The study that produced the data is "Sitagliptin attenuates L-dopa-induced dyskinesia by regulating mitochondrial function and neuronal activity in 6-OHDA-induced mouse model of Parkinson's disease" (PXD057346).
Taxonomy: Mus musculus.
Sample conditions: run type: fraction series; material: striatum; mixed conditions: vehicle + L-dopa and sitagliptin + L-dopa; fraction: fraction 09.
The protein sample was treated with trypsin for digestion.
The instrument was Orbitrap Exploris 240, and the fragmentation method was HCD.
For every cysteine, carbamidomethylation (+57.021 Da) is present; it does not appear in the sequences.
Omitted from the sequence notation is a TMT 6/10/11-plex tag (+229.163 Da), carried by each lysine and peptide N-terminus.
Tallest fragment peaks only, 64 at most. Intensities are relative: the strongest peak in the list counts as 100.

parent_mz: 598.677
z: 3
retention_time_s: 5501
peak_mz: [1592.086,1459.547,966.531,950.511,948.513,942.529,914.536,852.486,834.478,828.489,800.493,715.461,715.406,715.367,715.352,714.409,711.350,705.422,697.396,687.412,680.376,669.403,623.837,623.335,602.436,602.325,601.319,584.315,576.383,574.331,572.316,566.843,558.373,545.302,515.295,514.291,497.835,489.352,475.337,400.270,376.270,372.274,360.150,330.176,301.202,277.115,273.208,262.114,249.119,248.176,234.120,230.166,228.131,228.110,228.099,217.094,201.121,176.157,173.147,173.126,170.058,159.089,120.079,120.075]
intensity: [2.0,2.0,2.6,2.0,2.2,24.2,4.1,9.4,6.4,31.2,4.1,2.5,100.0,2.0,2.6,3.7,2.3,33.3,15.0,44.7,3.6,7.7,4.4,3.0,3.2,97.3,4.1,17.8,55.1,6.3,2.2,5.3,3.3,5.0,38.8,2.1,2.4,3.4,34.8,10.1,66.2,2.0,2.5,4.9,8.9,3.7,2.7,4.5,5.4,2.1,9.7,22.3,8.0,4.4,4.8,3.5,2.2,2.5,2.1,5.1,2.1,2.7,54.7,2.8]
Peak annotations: y1 (376.270), y2 (475.337), y3 (576.383), y4 (705.422), y5 (852.486), y6 (966.531), b1 (301.202), b2 (400.270), b3 (515.295), b4 (602.325), b5 (715.406), b6 (828.489), b7 (942.529), y3-H2O (558.373), y4-H2O (687.412), y5-H2O (834.478), y6-H2O (948.513), b4-H2O (584.315), b5-H2O (697.396), a1 (273.208), a2 (372.274), a4 (574.331), a6 (800.493), a7 (914.536), SL-CO internal (173.126), SL internal (201.121), LN internal (228.131), NF-CO internal (234.120), FE-CO internal (249.119), NF internal (262.114), FE internal (277.115), imm F (120.079), intact tag (230.166)
Possible peptides:
  AVDSLLNFETVK 0.99
Modifications: only the fixed ones; Molecular formula: C76[13C]8H138N16[15N]2O24; Share of listed intensity explained: 88%; Backbone bonds with an ion: 11 of 11; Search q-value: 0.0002; Source protein: ATP-binding cassette sub-family B member 6 (Abcb6, Q9DC29); Protein positions: 453-464; Protein's organism: Mus musculus; Neutral mass: 1793.009 Da; Order not shown by the fragments: none